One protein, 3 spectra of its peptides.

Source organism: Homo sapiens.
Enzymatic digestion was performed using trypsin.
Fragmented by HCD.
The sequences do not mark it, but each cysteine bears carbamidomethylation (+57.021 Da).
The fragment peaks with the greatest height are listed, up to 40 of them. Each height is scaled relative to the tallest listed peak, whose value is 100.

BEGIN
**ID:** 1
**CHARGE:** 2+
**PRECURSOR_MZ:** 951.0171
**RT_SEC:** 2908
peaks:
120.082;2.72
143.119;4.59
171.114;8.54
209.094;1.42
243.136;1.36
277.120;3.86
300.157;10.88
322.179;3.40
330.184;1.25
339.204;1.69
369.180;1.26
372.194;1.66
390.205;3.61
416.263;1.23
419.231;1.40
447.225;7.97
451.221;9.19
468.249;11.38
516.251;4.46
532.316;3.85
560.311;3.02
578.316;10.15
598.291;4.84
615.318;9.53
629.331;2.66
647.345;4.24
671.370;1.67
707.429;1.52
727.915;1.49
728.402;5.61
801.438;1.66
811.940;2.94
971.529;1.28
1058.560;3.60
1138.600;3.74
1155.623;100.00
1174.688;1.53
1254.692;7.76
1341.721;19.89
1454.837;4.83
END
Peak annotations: 416.263 y3 +QLR; 707.429 y5 +YK; 971.529 y7 +TY; 1058.560 y8 +S; 1155.623 y9 +P; 578.316 y9^2; 1254.692 y10 +V; 1341.721 y11 +S; 671.370 y11^2; 727.915 y12^2 +L; 801.438 y13^2 +F; 171.114 b2 +GL; 300.157 b3 +E; 447.225 b4 +F; 560.311 b5 +L; 647.345 b6 +S; 1138.600 y9-17; 629.331 b6-18; 728.402 b7-18; 143.119 a2; 419.231 a4; 532.316 a5; 243.136 internal LE; 277.120 internal EF; 372.194 internal LEF-18; 390.205 internal LEF; 120.082 imm F
Top hit: GLEFLSVPSTYYKQLR
Reliability: firm, 99%

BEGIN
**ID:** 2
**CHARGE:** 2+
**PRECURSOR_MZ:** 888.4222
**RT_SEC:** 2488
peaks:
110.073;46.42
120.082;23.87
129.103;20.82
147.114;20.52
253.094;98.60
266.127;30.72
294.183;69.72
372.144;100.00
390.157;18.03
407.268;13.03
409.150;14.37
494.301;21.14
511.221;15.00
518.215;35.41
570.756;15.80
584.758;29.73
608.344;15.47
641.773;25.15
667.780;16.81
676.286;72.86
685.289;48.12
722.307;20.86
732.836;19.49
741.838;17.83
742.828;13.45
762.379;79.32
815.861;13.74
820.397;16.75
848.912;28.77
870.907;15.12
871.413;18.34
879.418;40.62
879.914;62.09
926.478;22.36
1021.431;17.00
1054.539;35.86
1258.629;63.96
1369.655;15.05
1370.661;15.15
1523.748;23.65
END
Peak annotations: 147.114 y1 +K; 294.183 y2 +F; 407.268 y3 +L; 494.301 y4 +S; 608.344 y5 +N; 926.478 y8 +GNF; 1054.539 y10 +GA; 1258.629 y12 +GF; 1523.748 y14 +HQ; 762.379 y14^2; 253.094 b2 +HN[+0.9840]; 390.157 b3 +H; 518.215 b4 +Q; 722.307 b6 +GF; 1021.431 b10; 511.221 b10^2; 584.758 b11^2 +F; 641.773 b12^2 +N; 685.289 b13^2 +S; 741.838 b14^2 +L; 129.103 y1-18; 1369.655 y13-17; 372.144 b3-18; 676.286 b13-18^2; 732.836 b14-18^2; 879.418 precursor-18^2; 879.914 precursor-17^2; 266.127 internal HQ; 110.073 imm H; 120.082 imm F; 1370.661 y13-17 13C
Top hit: HN[+0.9840]HQGFGAGNFNSLFK
Reliability: firm, 99%

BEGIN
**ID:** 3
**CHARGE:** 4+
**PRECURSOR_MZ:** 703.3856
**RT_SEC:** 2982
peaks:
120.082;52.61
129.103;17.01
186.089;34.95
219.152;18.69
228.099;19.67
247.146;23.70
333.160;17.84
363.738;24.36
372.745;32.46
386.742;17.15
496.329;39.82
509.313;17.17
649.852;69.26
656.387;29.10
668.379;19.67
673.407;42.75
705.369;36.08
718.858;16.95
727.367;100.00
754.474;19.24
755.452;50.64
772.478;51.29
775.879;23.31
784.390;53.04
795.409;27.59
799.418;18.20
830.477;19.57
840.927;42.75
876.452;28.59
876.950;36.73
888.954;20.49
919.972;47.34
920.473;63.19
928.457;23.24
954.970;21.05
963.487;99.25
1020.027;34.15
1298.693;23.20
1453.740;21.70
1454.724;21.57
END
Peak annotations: 496.329 y4; 668.379 y6 +GD; 799.418 y7 +M; 928.457 y8 +E; 1453.740 y12; 727.367 y12^2; 784.390 y13^2 +N; 840.927 y14^2 +L; 876.452 y15^2 +A; 919.972 y16^2 +S; 963.487 y17^2 +S; 1020.027 y18^2 +L; 186.089 b2 +QG; 673.407 b6; 772.478 b7 +V; 386.742 b7^2; 129.103 y1-18; 718.858 y12-17^2; 775.879 y13-17^2; 954.970 y17-17^2; 509.313 b5-17; 656.387 b6-17; 754.474 b7-18; 755.452 b7-17; 219.152 internal VF-28; 247.146 internal VF; 120.082 imm F; 876.950 y15^2 13C; 920.473 y16^2 13C
Top hit: QGKIVFVLSSALNPWNKEMGDHLVK
Reliability: firm, 99%

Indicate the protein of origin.
4-hydroxyphenylpyruvate dioxygenase (HPD, P32754).

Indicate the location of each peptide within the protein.
QGKIVFVLSSALNPWNKEMGDHLVK (64-88), GLEFLSVPSTYYKQLR (285-300), HNHQGFGAGNFNSLFK (354-369).

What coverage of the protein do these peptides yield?
15% coverage, from 57 of 393 residues.